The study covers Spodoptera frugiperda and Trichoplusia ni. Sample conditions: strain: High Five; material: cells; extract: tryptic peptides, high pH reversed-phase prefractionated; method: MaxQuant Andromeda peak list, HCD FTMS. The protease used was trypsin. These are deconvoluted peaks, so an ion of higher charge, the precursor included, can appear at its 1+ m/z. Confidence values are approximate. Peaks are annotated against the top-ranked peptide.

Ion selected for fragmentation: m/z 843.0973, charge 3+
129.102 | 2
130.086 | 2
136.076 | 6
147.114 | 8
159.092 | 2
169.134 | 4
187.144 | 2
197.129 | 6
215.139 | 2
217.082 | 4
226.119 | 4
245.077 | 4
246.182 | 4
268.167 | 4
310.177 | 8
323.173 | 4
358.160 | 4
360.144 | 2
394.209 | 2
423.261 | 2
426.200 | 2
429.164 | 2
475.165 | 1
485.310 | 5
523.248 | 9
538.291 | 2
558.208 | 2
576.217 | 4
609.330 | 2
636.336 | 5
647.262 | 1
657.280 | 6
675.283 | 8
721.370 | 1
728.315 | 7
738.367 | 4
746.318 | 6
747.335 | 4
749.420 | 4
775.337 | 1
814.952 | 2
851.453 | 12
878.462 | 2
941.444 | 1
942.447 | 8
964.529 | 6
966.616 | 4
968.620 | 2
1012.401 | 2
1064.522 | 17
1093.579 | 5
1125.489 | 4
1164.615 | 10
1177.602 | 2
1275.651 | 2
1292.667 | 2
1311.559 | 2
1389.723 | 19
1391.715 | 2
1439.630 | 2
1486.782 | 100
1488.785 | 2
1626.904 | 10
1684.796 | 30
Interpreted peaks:
mz,ion
147.11,y_1
310.18,y_2
423.26,y_3
538.29,y_4
609.33,y_5
738.37,y_6
851.45,y_7
964.53,y_8
1093.58,y_9
1164.62,y_10
1292.67,y_11
1389.72,y_12
1486.78,y_13
217.08,b_2
576.22,b_5
675.28,b_6
746.32,b_7
942.45,b_9
129.10,y_1-18
130.09,y_1-17
1275.65,y_11-17
429.16,b_4-18
558.21,b_5-18
657.28,b_6-18
728.32,b_7-18
169.13,int(PV-28)
197.13,int(PV)
226.12,int(PQ)
268.17,int(VAP)
323.17,int(PPQ)
358.16,int(EEV)
360.14,int(TEE)
394.21,int(PPQA)
426.20,int(PQAE)
475.17,int(DTEE)
523.25,int(PPQAE)
636.34,int(PPQAEI)
136.08,imm(Y)
Peptide matches: {"TDTEEVAPVVPPQAEIIEADLYK": 0.99}
Molecular formula: C113H179N25O40; Theoretical neutral mass: 2526.2741 Da; Matched intensity: 72%; Bonds covered: 18 of 22; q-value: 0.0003; Species: Trichoplusia ni; Residues the ladder does not order: T1-D2, T3-E5, P8-V9